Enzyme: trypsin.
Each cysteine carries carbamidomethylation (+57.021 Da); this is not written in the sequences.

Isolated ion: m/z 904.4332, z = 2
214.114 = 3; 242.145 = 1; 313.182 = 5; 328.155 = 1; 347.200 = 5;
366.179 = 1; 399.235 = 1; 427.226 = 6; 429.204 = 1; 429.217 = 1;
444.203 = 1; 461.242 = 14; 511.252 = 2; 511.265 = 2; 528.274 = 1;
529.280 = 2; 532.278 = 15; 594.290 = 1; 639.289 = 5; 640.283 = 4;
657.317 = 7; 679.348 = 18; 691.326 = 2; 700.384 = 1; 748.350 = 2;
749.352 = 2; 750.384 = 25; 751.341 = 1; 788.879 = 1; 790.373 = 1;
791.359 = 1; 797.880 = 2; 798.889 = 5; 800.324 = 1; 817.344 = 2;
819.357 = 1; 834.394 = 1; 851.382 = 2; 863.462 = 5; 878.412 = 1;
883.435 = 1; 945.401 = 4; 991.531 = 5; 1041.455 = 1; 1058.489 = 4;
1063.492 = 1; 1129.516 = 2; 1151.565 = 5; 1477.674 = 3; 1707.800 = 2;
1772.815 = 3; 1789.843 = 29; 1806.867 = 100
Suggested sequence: VNVNTECQIAFANATR
Assignment confidence: 0.99
Next best: none in contention
Chemical formula: C75H122N24O26S | Theoretical neutral mass: 1806.8683 Da | Precursor error: -9.1 ppm | Backbone bonds with an ion: 12 of 15 | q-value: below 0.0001
Fragment matches: y7 at 750.384, y6 at 679.348, y5 at 532.278, y4 at 461.242, b6 at 657.317, b4 at 427.226, y8 at 863.462, y9 at 991.531, y10 at 1151.565, y3 at 347.200, b3 at 313.182, b9 at 1058.489, b6-NH3 at 640.283, b8 at 945.401, y13-H2O at 1477.674, b2 at 214.114, y14^2 at 797.880, b7 at 817.344, b10 at 1129.516, y12^2 at 691.326, b5-NH3 at 511.252, y13^2 at 748.350, y14-H2O^2 at 788.879, b5 at 528.274, int. VNTE at 444.203, b7-NH3 at 800.324, a4 at 399.235, b9-NH3 at 1041.455, int. NVNT at 429.204